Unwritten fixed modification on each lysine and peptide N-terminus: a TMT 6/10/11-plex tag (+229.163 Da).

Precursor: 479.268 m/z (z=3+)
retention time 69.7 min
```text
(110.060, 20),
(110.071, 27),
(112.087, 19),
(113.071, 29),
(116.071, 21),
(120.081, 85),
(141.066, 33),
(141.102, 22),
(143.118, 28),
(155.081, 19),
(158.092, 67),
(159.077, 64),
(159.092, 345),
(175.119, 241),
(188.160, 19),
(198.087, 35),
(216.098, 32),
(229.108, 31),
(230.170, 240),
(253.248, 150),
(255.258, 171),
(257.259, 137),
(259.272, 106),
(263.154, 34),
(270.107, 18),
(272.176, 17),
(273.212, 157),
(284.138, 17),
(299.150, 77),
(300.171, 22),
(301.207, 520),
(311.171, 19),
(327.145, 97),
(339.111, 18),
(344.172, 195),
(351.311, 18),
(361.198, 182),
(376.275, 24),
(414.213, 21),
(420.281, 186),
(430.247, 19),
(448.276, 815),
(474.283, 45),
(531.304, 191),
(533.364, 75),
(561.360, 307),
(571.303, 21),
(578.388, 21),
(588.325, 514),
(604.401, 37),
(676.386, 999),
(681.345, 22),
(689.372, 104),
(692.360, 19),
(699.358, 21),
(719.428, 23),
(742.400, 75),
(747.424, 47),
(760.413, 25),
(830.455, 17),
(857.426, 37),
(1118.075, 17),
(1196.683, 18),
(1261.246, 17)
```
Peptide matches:
* AFLDATGGLWR - very high
Molecular formula: C64[13C]4H103N16[15N]O17; Intensity explained: 82%; Bonds covered: 10 of 10; Source protein: NAD(P)H dehydrogenase (quinone) (KIW84_072770, A0A9D4VPG2); Taxon: Pisum sativum; Order taken from the database: none
What each peak is: 175.119 is y1, 361.198 is y2, 474.283 is y3, 531.304 is y4, 588.325 is y5, 689.372 is y6, 760.413 is y7, 301.207 is b1, 448.276 is b2, 561.360 is b3, 676.386 is b4, 747.424 is b5, 158.092 is y1-NH3, 344.172 is y2-NH3, 571.303 is y5-NH3, 742.400 is y7-H2O, 857.426 is y8-H2O, 830.455 is b6-H2O, 273.212 is a1, 420.281 is a2, 533.364 is a3, 719.428 is a5, 141.066 is int(TG-H2O), 159.077 is int(TG), 198.087 is int(TGG-H2O), 216.098 is int(TGG), 272.176 is int(LW-CO), 300.171 is int(LW), 414.213 is int(GGLW), 112.087 is R-NH3 immonium, 120.081 is F immonium, 159.092 is W immonium, 230.170 is whole tag

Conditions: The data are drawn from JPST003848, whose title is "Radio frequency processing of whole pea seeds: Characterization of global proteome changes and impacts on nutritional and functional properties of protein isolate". Species of origin: Lathyrus oleraceus subsp. oleraceus. Protein isolate from pea seeds, TMT labelling, fractionation into 8 fractions per plex, LC-MS/MS on Q Exactive. Sample details: material: seed protein isolate. Peptides were generated by digestion with trypsin. For these measurements the instrument was Q Exactive.